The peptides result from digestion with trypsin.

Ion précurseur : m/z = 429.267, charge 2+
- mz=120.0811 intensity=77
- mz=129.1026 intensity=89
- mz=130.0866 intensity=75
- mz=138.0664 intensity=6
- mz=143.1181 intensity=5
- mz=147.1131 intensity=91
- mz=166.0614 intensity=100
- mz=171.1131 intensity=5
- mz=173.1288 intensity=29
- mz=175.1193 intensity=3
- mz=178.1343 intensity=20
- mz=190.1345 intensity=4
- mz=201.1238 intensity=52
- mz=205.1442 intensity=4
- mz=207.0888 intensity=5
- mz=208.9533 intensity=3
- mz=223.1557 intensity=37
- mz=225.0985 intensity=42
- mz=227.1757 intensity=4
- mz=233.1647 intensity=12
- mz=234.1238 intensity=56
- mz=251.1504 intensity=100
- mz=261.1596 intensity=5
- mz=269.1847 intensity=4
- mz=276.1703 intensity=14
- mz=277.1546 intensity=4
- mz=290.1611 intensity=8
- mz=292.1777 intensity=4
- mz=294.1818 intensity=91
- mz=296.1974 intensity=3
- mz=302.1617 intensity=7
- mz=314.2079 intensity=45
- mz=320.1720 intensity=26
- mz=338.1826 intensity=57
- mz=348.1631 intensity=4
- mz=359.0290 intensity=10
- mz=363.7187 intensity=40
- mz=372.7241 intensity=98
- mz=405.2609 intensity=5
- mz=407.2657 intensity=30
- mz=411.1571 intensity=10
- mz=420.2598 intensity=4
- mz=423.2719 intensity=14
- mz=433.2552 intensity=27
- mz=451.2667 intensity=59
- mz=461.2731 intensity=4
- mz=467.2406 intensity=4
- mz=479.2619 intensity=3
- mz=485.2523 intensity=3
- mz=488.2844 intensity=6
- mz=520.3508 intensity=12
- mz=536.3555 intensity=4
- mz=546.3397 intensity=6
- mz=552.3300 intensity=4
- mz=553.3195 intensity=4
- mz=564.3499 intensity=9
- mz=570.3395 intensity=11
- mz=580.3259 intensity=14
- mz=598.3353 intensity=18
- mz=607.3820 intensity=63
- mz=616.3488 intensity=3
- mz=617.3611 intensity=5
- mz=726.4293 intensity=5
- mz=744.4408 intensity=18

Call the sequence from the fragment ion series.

The precursor at m/z 429.267 with charge 2+ has a neutral mass of 856.519 Da.

Beginning at water plus a proton (19.018), read the y ions from the C-terminus:
y1 147.1131: +128.0953 = K
y2 294.1818: +147.0687 = F
y3 407.2657: +113.0839 = L/I
y4 520.3508: +113.0851 = L/I
y5 607.3820: +87.0312 = S
y6 744.4408: +137.0588 = H
Whole peptide (MH+) minus the last y ion: 113.09 = L/I

In the b series, reading runs from the N-terminus and begins at a proton (1.007):
b2 251.1504: +250.1431 = perhaps H + L/I (order unknown)
b3 338.1826: +87.0322 = S
b4 451.2667: +113.0841 = L/I
b5 564.3499: +113.0832 = L/I
Subtracting water and the last b ion from MH+: 275.17 = perhaps F + K (order unknown)

So the match is IHSILFK, and its mass works out to 856.517 Da. Note that the steps do not separate L from I.

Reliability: almost certain, 99%
Fragment assignments: 251.15 = b2, 372.72 = y6^2, 147.11 = y1, 294.18 = y2, 129.10 = y1-H2O, 120.08 = imm(F), 130.09 = y1-NH3, 607.38 = y5, 451.27 = b4, 338.18 = b3, 201.12 = SI internal, 314.21 = SIL internal, 225.10 = HS internal, 363.72 = y6-H2O^2, 223.16 = a2, 407.27 = y3, 173.13 = SI-CO internal, 433.26 = b4-H2O, 320.17 = b3-H2O, 744.44 = y6, 276.17 = y2-H2O, 423.27 = a4, 520.35 = y4, 233.16 = LF-CO internal, 564.35 = b5, 546.34 = b5-H2O, 726.43 = y6-H2O, 261.16 = LF internal, 207.09 = HS-H2O internal, 227.18 = IL internal, 461.27 = SILF internal, 536.36 = a5, 420.26 = p-H2O^2, 277.15 = y2-NH3, 296.20 = SIL-H2O internal